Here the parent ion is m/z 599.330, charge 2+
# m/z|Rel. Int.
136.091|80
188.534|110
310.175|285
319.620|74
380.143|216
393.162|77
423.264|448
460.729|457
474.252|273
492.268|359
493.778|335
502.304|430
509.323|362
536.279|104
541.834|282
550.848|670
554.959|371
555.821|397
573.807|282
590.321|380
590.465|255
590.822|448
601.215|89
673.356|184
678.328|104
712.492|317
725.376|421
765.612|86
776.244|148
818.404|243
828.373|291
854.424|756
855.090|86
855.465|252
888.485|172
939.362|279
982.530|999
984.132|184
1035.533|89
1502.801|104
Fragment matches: 310.175 = y2+ | 423.264 = y3+ | 555.821 = y9++ | 590.321 = prec-H2O++ | 590.822 = prec-NH3++ | 725.376 = y6+ | 854.424 = y7+ | 888.485 = b8+ | 982.530 = y8+
Candidate: SKKETSNLYK
Posterior probability: 0.99
Modified residues: none; Elemental formula: C52H88N14O18; Monoisotopic mass: 1196.6401 Da; Explained intensity: 37%; Bonds covered: 6 of 9; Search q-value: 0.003; Precursor neutral mass: 1196.645 Da

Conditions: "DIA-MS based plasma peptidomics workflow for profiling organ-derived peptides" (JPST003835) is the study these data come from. The analysed material came from Mus musculus. Sample details: material: liver; extract: endogenous peptide extract. Digestion protocol: none (no protease). Data acquired on timsTOF HT.